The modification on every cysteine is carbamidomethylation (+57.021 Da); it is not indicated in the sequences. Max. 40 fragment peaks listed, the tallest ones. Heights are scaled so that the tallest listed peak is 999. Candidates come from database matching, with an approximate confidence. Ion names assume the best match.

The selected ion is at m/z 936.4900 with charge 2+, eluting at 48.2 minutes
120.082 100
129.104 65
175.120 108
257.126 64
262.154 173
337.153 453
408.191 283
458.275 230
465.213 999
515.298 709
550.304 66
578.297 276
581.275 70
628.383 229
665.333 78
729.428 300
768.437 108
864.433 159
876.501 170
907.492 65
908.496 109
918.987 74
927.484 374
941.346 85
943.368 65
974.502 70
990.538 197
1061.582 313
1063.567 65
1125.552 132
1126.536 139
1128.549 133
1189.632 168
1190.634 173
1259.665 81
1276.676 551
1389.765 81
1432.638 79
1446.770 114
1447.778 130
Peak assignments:
m/z 120.082: immonium F
m/z 175.120: y1
m/z 257.126: QAG internal
m/z 262.154: y2
m/z 337.153: b3-H2O
m/z 408.191: b4-H2O
m/z 458.275: y4
m/z 465.213: b5-H2O
m/z 515.298: y5
m/z 578.297: b6-H2O
m/z 628.383: y6
m/z 665.333: b7-H2O
m/z 729.428: y7
m/z 864.433: b9-H2O
m/z 876.501: y8
m/z 927.484: parent-H2O²⁺
m/z 990.538: y9
m/z 1061.582: y10
m/z 1189.632: y11
m/z 1190.634: y11 iso1
m/z 1276.676: y12
m/z 1389.765: y13
m/z 1446.770: y14
m/z 1447.778: y14 iso1
Sequences that fit:
1. Q(+0.98)PQAGLSQANFTLGPVSR [0.85]
2. QPQAGLSQANFTLGPVSR as its M+1 isotope [0.10]
Modifications: deamidation on Q1 | Molecular formula: C81H130N24O27 | Theoretical neutral mass: 1870.9537 Da | Precursor error: +6.3 ppm | Share of listed intensity explained: 82% | Bonds covered: 13 of 17 | Precursor neutral mass: 1870.965 Da

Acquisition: The sample analysed here came from Homo sapiens. Fragmentation method: HCD.